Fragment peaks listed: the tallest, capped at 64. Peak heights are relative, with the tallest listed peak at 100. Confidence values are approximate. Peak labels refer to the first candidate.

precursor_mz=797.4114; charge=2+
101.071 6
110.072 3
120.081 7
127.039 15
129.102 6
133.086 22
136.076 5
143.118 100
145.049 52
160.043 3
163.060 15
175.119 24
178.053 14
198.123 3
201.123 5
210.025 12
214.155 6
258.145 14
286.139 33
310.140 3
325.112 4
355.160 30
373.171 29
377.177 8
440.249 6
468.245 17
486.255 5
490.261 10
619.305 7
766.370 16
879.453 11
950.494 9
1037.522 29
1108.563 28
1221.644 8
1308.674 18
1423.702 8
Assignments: y1 at 175.119, y3 at 377.177, y4 at 490.261, y5 at 619.305, y6 at 766.370, y7 at 879.453, y8 at 950.494, y9 at 1037.522, y10 at 1108.563, y11 at 1221.644, y12 at 1308.674, y13 at 1423.702, b2 at 286.139, b3 at 373.171, b4 at 486.255, b3-H2O at 355.160, b4-H2O at 468.245, a1 at 143.118, a2 at 258.145, int SL at 201.123, Imm-F at 120.081
First choice: [+57.0215]-LDSLASALFEISDR
Posterior probability: 0.85
Other contenders: other, probability 0.15
Modifications: carbamidomethylation on the N-terminus
Formula: C69H112N18O25
Theoretical neutral mass: 1592.8046 Da
Precursor error: +2.3 ppm
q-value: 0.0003
Residues the ladder does not order: S12-D13

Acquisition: The sample analysed here came from Macrostomum lignano. Experimental condition: strain: DV1; material: adhesive footprints. The protease here was trypsin. The mass spectrometer used was Q Exactive, with HCD as the fragmentation method.